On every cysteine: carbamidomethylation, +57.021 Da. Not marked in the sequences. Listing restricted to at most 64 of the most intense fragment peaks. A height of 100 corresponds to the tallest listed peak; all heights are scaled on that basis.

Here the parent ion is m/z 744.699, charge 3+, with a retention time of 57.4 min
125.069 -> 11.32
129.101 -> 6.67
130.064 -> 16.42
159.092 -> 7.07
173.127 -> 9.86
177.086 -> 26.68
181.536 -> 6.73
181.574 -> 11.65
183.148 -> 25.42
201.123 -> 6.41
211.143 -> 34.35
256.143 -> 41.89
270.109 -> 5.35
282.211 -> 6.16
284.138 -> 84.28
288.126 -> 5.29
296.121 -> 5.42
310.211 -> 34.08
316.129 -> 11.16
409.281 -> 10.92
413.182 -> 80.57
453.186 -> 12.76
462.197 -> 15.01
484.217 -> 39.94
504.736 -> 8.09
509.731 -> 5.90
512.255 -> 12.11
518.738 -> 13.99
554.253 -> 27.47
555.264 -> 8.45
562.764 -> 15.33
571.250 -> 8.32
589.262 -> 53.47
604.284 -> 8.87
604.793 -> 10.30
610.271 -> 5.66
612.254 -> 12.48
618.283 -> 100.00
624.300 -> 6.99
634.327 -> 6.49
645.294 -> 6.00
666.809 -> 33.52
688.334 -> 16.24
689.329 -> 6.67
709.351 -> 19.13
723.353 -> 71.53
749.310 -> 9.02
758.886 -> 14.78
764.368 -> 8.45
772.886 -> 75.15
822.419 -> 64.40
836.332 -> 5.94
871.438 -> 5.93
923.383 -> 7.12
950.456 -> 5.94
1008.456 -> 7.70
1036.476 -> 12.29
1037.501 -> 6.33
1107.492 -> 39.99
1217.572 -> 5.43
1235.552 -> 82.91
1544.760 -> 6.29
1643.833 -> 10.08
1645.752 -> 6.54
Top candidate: SCHVQHSSLAQPLVVPWEAS (0.99)
PTMs: only the fixed ones
Molecular formula: C98H150N28O30S
Cleavages seen: 12 of 19
Protein: Zinc-alpha-2-glycoprotein (AZGP1, P25311)
Organism: Homo sapiens
Residues whose order the peaks leave open: S1-Q5, P16-E18, A19-S20
Fragment annotation: 177.086 -> y2, 589.262 -> y5, 688.334 -> y6, 612.254 -> b5, 749.310 -> b6, 836.332 -> b7, 923.383 -> b8, 462.197 -> b8^2, 1036.476 -> b9, 518.738 -> b9^2, 1107.492 -> b10, 554.253 -> b10^2, 1235.552 -> b11, 618.283 -> b11^2, 666.809 -> b12^2, 723.353 -> b13^2, 1544.760 -> b14, 772.886 -> b14^2, 1643.833 -> b15, 822.419 -> b15^2, 571.250 -> y5-H2O, 453.186 -> b8-H2O^2, 509.731 -> b9-H2O^2, 1217.572 -> b11-H2O, 764.368 -> b14-NH3^2, 173.127 -> internal SL-CO, 183.148 -> internal PL-CO, 201.123 -> internal SL, 211.143 -> internal PL, 256.143 -> internal PW-CO, 284.138 -> internal PW, 310.211 -> internal PLV, 316.129 -> internal WE, 409.281 -> internal PLVV, 413.182 -> internal PWE, 484.217 -> internal PWEA, 159.092 -> immonium W

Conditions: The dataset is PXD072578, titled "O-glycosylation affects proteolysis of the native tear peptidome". Sample species: Homo sapiens. Sample details: material: tear fluid; extract: endogenous peptides (10 kDa filtrate). Measurement was carried out with no protease digestion. Mass spectrometer Orbitrap Eclipse, fragmentation HCD.